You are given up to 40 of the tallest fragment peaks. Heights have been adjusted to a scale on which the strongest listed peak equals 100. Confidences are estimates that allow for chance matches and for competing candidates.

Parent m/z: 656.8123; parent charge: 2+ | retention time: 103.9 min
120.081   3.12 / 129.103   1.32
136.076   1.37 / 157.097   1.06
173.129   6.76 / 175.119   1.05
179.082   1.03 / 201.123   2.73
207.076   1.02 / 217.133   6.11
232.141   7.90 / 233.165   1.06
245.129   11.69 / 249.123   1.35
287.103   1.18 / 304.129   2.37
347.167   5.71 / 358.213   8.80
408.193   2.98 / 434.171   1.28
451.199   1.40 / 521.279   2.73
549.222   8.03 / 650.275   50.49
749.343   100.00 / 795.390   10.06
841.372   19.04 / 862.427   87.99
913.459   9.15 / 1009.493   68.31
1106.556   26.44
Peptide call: [Carbamyl]-YPFIVTSDDGR
Confidence: 0.80
Measured neutral mass: 1311.610 Da
Assignments: 120.081 (immonium F); 136.076 (immonium Y); 173.129 (VT-CO internal); 175.119 (y1); 179.082 (a1); 201.123 (VT internal); 207.076 (b1); 217.133 (PF-CO internal); 232.141 (y2); 245.129 (PF internal); 304.129 (b2); 347.167 (y3); 358.213 (PFI internal); 451.199 (b3); 549.222 (y5); 650.275 (y6); 749.343 (y7); 862.427 (y8); 1009.493 (y9); 1106.556 (y10)

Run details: This one is from Homo sapiens. Digestion was done with trypsin. MS used: Q Exactive.